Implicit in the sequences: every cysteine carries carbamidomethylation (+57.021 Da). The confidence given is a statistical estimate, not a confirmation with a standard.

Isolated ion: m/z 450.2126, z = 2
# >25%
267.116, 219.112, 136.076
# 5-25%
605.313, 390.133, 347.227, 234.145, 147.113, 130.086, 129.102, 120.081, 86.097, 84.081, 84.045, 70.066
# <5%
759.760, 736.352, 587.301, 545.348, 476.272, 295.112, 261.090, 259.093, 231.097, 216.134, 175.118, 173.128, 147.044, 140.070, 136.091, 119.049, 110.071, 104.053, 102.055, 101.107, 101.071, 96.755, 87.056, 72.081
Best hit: YMEEISK
How sure: 99%
Monoisotopic mass: 898.4106 Da
Cleavages seen: 6 of 6
Measured neutral mass: 898.411 Da
Marked peaks: [(84.045, "imm(E-H2O)"), (84.081, "imm(K-NH3)"), (86.097, "imm(L/I)"), (101.107, "imm(K)"), (102.055, "imm(E)"), (104.053, "imm(M)"), (129.102, "y1-H2O"), (130.086, "y1-NH3"), (136.076, "imm(Y)"), (147.113, "y1"), (216.134, "y2-H2O"), (231.097, "EE-CO internal"), (234.145, "y2"), (259.093, "EE internal"), (261.090, "ME internal"), (267.116, "a2"), (295.112, "b2"), (347.227, "y3"), (390.133, "MEE internal"), (476.272, "y4"), (587.301, "y5-H2O"), (605.313, "y5"), (736.352, "y6")]

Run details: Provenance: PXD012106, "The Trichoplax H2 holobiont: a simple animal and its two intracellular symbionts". Taxon: Trichoplax sp. H2. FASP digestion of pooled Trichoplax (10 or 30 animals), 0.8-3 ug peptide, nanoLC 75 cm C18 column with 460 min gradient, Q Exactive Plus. The sample: material: whole animals. The protease here was trypsin. Tandem mass spectra were obtained by HCD.